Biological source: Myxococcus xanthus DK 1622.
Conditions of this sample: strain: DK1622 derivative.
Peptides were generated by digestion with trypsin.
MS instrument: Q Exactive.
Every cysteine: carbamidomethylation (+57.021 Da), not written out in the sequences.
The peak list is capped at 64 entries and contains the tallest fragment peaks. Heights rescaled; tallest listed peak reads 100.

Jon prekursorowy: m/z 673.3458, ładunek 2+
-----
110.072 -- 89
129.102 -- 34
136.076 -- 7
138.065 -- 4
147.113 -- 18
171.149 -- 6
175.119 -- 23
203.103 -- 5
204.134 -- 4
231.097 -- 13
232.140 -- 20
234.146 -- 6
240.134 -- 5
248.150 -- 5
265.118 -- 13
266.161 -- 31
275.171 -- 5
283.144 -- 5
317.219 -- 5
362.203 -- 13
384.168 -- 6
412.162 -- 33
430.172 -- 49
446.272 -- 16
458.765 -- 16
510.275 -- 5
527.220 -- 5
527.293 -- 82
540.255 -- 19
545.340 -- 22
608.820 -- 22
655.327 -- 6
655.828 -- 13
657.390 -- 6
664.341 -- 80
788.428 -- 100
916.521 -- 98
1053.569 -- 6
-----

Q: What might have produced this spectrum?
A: EYHKNEVTIGR (firm, 99%)

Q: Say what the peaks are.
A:
* 175.119 = y1+
* 232.140 = y2+
* 446.272 = y4+
* 545.340 = y5+
* 788.428 = y7+
* 916.521 = y8+
* 458.765 = y8++
* 527.293 = y9++
* 608.820 = y10++
* 430.172 = b3+
* 412.162 = b3-H2O+
* 540.255 = b4-H2O+
* 265.118 = a2+
* 664.341 = parent-H2O++
* 266.161 = HK internal
* 110.072 = imm(H)
* 136.076 = imm(Y)